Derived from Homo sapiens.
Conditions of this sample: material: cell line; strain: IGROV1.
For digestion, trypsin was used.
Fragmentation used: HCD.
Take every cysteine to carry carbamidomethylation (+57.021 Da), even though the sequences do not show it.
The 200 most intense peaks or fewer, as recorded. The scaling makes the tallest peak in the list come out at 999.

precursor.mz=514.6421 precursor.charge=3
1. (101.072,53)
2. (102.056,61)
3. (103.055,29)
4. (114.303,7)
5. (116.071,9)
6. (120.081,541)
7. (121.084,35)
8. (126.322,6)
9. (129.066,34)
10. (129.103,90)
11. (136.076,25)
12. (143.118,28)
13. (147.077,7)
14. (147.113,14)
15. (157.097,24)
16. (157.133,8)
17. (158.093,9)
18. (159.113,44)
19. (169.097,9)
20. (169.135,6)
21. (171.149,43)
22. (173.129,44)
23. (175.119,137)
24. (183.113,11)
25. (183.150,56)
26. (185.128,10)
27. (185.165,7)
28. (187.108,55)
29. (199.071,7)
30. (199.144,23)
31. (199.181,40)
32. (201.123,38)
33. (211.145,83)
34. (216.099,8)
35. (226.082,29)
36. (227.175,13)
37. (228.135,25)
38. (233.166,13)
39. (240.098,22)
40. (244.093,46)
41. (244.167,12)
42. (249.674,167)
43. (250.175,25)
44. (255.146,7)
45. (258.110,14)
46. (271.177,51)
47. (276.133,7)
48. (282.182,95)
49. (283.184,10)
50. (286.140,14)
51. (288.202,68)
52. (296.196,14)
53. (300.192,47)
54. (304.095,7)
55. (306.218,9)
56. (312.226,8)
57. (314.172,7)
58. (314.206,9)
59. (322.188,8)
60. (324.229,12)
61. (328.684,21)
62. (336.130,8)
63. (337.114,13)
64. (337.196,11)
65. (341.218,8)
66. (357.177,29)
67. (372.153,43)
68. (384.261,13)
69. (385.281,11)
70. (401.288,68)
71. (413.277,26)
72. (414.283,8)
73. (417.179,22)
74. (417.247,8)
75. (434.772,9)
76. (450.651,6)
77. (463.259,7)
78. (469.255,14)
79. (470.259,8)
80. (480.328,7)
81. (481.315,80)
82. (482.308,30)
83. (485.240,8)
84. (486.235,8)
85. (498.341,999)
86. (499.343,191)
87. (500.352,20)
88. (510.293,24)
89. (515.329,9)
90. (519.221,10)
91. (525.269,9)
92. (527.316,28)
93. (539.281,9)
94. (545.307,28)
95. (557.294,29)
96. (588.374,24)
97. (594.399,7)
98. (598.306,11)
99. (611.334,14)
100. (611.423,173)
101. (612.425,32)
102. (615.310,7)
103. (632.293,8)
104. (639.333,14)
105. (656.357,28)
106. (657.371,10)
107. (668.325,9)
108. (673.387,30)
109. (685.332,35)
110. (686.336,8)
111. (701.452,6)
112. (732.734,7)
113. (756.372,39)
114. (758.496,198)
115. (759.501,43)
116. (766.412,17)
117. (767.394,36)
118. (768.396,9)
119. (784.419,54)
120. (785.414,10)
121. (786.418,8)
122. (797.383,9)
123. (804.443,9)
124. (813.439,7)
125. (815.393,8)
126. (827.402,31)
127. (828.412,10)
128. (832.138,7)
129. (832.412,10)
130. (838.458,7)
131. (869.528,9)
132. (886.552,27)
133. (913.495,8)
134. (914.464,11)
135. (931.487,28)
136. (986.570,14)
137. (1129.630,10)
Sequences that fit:
1. VSLLNEQFLPLIR [secure]
Modified residues: none
Formula: C72H120N18O19
Theoretical neutral mass: 1540.8977 Da
Share of listed intensity explained: 80%
From protein: HEAT repeat-containing protein 1 (HEATR1, Q9H583)
Location: 418-430
Protein's organism: Homo sapiens
Neutral mass: 1540.904 Da
Ions assigned:
* 175.12 = y1
* 288.20 = y2
* 401.29 = y3
* 498.34 = y4
* 249.67 = y4++
* 611.42 = y5
* 306.22 = y5++
* 758.50 = y6
* 886.55 = y7
* 1129.63 = y9
* 187.11 = b2
* 300.19 = b3
* 413.28 = b4
* 527.32 = b5
* 656.36 = b6
* 784.42 = b7
* 931.49 = b8
* 158.09 = y1-NH3
* 271.18 = y2-NH3
* 384.26 = y3-NH3
* 480.33 = y4-H2O
* 481.32 = y4-NH3
* 594.40 = y5-NH3
* 869.53 = y7-NH3
* 169.10 = b2-H2O
* 282.18 = b3-H2O
* 510.29 = b5-NH3
* 639.33 = b6-NH3
* 766.41 = b7-H2O
* 767.39 = b7-NH3
* 914.46 = b8-NH3
* 159.11 = a2
* 385.28 = a4
* 173.13 = int SL-CO
* 183.11 = int SL-H2O
* 183.15 = int LP-CO
* 199.18 = int LL-CO
* 201.12 = int SL
* 211.15 = int LP
* 216.10 = int NE-CO
* 226.08 = int NE-H2O
* 227.18 = int LL
* 228.14 = int LN
* 240.10 = int EQ-H2O
* 244.09 = int NE
* 258.11 = int EQ
* 276.13 = int QF
* 296.20 = int SLL-H2O
* 314.21 = int SLL
* 324.23 = int LPL
* 341.22 = int LLN
* 357.18 = int LNE
* 372.15 = int NEQ
* 470.26 = int LLNE
* 519.22 = int NEQF
* 101.07 = imm Q
* 102.06 = imm E
* 120.08 = imm F
* 121.08 = imm F isotope
* 250.18 = y4++ isotope
* 283.18 = b3-H2O isotope
* 414.28 = b4 isotope
* 499.34 = y4 isotope
* 612.43 = y5 isotope
* 759.50 = y6 isotope
* 768.40 = b7-NH3 isotope